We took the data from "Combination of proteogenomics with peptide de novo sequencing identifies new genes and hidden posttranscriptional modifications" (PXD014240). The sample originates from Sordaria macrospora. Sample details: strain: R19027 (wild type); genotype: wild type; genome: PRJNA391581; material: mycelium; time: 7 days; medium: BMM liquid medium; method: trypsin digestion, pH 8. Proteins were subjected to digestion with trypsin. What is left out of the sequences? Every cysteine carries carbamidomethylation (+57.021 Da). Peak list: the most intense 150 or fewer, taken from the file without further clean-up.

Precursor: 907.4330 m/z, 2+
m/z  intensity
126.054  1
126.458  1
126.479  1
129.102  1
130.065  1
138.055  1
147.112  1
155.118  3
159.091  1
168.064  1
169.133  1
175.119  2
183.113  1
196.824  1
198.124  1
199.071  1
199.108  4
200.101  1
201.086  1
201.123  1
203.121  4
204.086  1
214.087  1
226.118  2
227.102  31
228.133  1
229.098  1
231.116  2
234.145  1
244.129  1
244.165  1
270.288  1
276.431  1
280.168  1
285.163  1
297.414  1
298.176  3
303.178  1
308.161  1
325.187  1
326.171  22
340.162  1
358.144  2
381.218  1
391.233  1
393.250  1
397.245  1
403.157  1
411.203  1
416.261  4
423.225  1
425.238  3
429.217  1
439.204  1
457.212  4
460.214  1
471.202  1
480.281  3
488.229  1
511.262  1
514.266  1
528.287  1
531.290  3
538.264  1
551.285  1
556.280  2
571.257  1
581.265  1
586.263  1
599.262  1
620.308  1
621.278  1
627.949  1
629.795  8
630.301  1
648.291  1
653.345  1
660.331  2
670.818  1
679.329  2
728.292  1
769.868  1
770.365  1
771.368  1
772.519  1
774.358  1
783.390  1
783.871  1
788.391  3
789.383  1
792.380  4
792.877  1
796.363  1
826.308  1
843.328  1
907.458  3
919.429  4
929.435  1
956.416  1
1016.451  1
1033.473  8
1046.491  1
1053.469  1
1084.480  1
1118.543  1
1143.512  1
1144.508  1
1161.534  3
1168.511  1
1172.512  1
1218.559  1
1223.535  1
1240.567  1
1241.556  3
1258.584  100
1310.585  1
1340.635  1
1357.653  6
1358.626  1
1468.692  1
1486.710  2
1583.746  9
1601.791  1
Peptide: VMPEVPQNMQEDIQR
Est. probability: 99%
Chemical formula: C75H124N22O26S2
Calculated mass: 1812.8499 Da
Precursor error: +0.9 ppm
Share of listed intensity explained: 87%
Bonds covered: 12 of 14
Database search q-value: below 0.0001
Protein match: SKT5 protein (SMACR_03533, A0A8S9A2K7)
Protein positions: 29-43
Taxon: Sordaria macrospora
Measured neutral mass: 1812.851 Da
Order taken from the database: V1-M2, P3-E4
Peak labels: {"175.119": "y1", "198.124": "internal PQ-CO", "199.108": "internal PE-CO", "203.121": "a2", "226.118": "internal PQ", "227.102": "internal PE", "231.116": "b2", "303.178": "y2", "308.161": "internal PEV-H2O", "325.187": "internal VPQ", "326.171": "internal PEV", "340.162": "internal PQN", "358.144": "internal MPE", "416.261": "y3", "423.225": "internal PEVP", "429.217": "a4", "439.204": "b4-H2O", "457.212": "b4", "460.214": "y7^2", "471.202": "internal PQNM", "514.266": "y4-NH3", "528.287": "a5", "531.290": "y4", "538.264": "b5-H2O", "551.285": "internal PEVPQ", "556.280": "b5", "581.265": "y9^2", "599.262": "internal PQNMQ", "621.278": "y10-NH3^2", "629.795": "y10^2", "630.301": "y10^2 13C", "660.331": "y5", "670.818": "y11-NH3^2", "679.329": "y11^2", "783.871": "y13-NH3^2", "788.391": "y6", "792.380": "y13^2", "792.877": "y13^2 13C", "919.429": "y7", "1016.451": "y8-NH3", "1033.473": "y8", "1143.512": "y9-H2O", "1144.508": "y9-NH3", "1161.534": "y9", "1240.567": "y10-H2O", "1241.556": "y10-NH3", "1258.584": "y10", "1340.635": "y11-NH3", "1357.653": "y11", "1468.692": "y12-H2O", "1583.746": "y13"}